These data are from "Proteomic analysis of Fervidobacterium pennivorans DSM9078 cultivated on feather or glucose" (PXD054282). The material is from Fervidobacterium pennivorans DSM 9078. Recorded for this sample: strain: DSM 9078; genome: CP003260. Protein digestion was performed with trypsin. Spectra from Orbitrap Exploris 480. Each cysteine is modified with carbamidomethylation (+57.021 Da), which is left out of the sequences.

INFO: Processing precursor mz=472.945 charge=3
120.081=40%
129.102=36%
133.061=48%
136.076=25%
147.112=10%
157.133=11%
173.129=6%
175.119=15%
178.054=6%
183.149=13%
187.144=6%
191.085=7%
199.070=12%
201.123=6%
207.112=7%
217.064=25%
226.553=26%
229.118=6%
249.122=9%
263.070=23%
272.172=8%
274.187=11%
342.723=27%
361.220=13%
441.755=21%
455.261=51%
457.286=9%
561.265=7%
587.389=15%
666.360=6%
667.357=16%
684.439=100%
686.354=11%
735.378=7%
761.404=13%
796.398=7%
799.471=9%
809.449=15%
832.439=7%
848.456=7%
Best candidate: KIDIVLDYGKPR [80%]
Matched peaks: 136.076 immonium Y | 175.119 y1 | 457.286 y4 | 272.172 y2 | 735.378 y6 | 848.456 y7